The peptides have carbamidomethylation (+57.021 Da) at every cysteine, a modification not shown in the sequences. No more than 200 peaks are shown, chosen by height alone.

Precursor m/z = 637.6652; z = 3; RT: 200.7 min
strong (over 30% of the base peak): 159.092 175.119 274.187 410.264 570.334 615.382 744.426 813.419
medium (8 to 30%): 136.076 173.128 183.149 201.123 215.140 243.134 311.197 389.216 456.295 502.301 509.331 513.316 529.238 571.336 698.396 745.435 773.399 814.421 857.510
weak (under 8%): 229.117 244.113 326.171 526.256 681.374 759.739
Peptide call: SAQNQPLDAEIELLDVR [99%]
Formula: C81H135N23O30; Precursor mass error: -0.4 ppm; Matched intensity: 52%; Organism: Pseudomonas putida; Neutral mass: 1909.974 Da; Residues whose order the peaks leave open: S1-Q5, P6-E10
Identified fragments:
175.119  y1+ +R
274.187  y2+ +V
389.216  y3+ +D
502.301  y4+ +L
615.382  y5+ +L
744.426  y6+ +E
857.510  y7+ +I
529.238  b5+
201.123  internal-LD-CO
215.140  internal-EI-CO
229.117  internal-LD
243.134  internal-EI
326.171  internal-PLD
745.435  y6+ 13C

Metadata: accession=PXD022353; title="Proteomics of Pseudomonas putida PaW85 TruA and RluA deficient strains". Biological source: Pseudomonas putida KT2440. Conditions of this sample: strain: PaW85 (KT2440 isogenic); material: whole cells; genotype: truA deletion; medium: M9 glucose + casamino acids; time: mid-log phase. Cleaved with trypsin. Instrument: LTQ Orbitrap XL.